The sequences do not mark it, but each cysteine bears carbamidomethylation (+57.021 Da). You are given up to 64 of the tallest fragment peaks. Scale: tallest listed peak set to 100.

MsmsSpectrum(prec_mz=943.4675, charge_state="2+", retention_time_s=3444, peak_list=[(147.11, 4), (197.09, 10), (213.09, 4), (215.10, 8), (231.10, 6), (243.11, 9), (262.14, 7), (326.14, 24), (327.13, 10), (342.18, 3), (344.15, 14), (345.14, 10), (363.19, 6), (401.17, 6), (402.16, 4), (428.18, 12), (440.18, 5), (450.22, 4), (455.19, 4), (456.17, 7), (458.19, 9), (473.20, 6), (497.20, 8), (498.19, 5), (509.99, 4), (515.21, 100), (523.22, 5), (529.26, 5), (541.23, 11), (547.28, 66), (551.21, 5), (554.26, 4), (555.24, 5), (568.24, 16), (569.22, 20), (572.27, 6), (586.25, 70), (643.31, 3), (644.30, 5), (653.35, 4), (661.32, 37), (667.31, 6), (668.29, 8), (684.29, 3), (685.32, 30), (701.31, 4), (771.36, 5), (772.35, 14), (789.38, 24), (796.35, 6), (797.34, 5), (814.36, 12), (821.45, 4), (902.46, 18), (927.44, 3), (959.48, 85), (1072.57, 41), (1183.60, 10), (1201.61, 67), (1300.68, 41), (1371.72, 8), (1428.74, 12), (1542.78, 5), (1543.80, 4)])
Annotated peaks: 147.11: y1, 262.14: y2, 363.19: y3, 450.22: y4, 547.28: y5, 661.32: y6, 789.38: y7, 902.46: y8, 959.48: y9, 1072.57: y10, 1201.61: y11, 1300.68: y12, 1371.72: y13, 1428.74: y14, 1542.78: y15, 215.10: b2, 344.15: b3, 458.19: b4, 515.21: b5, 586.25: b6, 685.32: b7, 814.36: b8, 927.44: b9, 529.26: y5-18, 643.31: y6-18, 644.30: y6-17, 771.36: y7-18, 772.35: y7-17, 1183.60: y11-18, 197.09: b2-18, 326.14: b3-18, 440.18: b4-18, 497.20: b5-18, 498.19: b5-17, 568.24: b6-18, 569.22: b6-17, 667.31: b7-18, 668.29: b7-17, 796.35: b8-18, 797.34: b8-17, 213.09: int. TE-18, 231.10: int. TE, 243.11: int. QN, 327.13: int. TEN-18, 342.18: int. NGAV, 345.14: int. TEN, 401.17: int. PSTD, 402.16: int. TENG
Call: [+42.0106]-ATENGAVELGIQNPSTDK (very high, 99%)
Backbone bonds with an ion: 16 of 17
Protein match: Myosin light chain kinase 2, skeletal/cardiac muscle (MYLK2, Q9H1R3)
Precursor neutral mass: 1884.920 Da
Stretches of unproven order: A1-T2

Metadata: The sample was prepared from Homo sapiens. Enzymatic digestion was performed using trypsin. Fragmentation was carried out by HCD.